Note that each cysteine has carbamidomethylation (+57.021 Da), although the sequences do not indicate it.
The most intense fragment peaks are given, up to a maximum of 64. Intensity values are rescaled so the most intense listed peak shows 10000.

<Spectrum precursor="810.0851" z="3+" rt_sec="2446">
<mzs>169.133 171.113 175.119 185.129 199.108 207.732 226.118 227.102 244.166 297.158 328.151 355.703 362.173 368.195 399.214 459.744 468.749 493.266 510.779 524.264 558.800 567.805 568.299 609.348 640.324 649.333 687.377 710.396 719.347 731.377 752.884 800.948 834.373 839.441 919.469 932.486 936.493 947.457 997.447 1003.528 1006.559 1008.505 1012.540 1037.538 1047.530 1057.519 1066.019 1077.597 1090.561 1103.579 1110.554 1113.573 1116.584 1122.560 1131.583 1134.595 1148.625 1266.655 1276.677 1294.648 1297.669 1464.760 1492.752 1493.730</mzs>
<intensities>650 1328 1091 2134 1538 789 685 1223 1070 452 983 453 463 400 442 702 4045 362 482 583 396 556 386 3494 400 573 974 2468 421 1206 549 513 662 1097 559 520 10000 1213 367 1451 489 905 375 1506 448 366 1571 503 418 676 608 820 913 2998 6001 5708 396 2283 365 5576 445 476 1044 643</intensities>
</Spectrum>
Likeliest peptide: AILDTFRDAQYPTPETPLSHR - leaning or AILDTFRDAQYPTPETPISHR - doubtful
Annotation (first sequence):
- 171.113: int PT-CO
- 175.119: y1
- 185.129: b2
- 199.108: int PT
- 227.102: int PE
- 328.151: int TPE
- 355.703: y6^2
- 362.173: int YPT
- 399.214: y3
- 459.744: y8-H2O^2
- 468.749: y8^2
- 493.266: b9-H2O^2
- 558.800: y10-H2O^2
- 567.805: y10^2
- 609.348: y5
- 640.324: y11-H2O^2
- 649.333: y11^2
- 710.396: y6
- 839.441: y7
- 919.469: y8-NH3
- 932.486: b8
- 936.493: y8
- 1003.528: b9
- 1008.505: y17^2
- 1037.538: y9
- 1066.019: y18^2
- 1113.573: b10-H2O
- 1116.584: y10-H2O
- 1122.560: y19^2
- 1131.583: b10
- 1134.595: y10
- 1266.655: a11
- 1294.648: b11
- 1297.669: y11
- 1464.760: a13
- 1492.752: b13

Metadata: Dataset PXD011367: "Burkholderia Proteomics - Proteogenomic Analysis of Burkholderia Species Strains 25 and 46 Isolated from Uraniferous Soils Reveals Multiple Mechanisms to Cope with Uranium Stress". The sample was obtained from Burkholderia sp. H5.7(2011). Sample conditions: strain: SRS-46; genome: SAMN08567954; material: cells; treatment: uranyl nitrate; dose: 1000 µM uranium; time: 1 day; medium: 4 M medium with 0.04% yeast extract. Digestion was done with trypsin. Acquisition instrument: Q Exactive.